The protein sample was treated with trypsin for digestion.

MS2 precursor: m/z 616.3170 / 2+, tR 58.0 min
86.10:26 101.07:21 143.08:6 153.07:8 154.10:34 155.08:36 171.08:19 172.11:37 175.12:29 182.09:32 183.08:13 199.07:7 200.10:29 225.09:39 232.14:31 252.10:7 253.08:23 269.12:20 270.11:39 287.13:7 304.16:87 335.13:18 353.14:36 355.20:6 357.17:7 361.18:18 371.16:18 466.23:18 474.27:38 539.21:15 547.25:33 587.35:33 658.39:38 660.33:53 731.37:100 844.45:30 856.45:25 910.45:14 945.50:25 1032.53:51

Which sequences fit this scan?
QASTLALQDER, almost certain, 99%

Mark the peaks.
| m/z | ion |
|---|---|
| 731.37 | y6 |
| 304.16 | y2 |
| 660.33 | y5 |
| 1032.53 | y9 |
| 270.11 | b3-NH3 |
| 172.11 | a2 |
| 547.25 | y4 |
| 182.09 | b2-H2O |
| 844.45 | y7 |
| 200.10 | b2 |
| 175.12 | y1 |
| 86.10 | immonium L/I |
| 945.50 | y8 |
| 101.07 | a1 |
| 269.12 | b3-H2O |
| 371.16 | b4-NH3 |
| 183.08 | b2-NH3 |
| 287.13 | b3 |
| 357.17 | LQD internal |

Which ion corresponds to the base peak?
It is y6 at m/z 731.37: the last 6 residues (ALQDER), charge 1+.

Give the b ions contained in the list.
b2 and b3.

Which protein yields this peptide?
DUF2130 domain-containing protein (C2R72_04775, A0A2T6VI14, Helicobacter pylori), residues 85 to 95 (shared; other genes: 2).

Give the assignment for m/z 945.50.
m/z 945.50 is due to y8, that is, the last 8 residues (TLALQDER), charge 1+.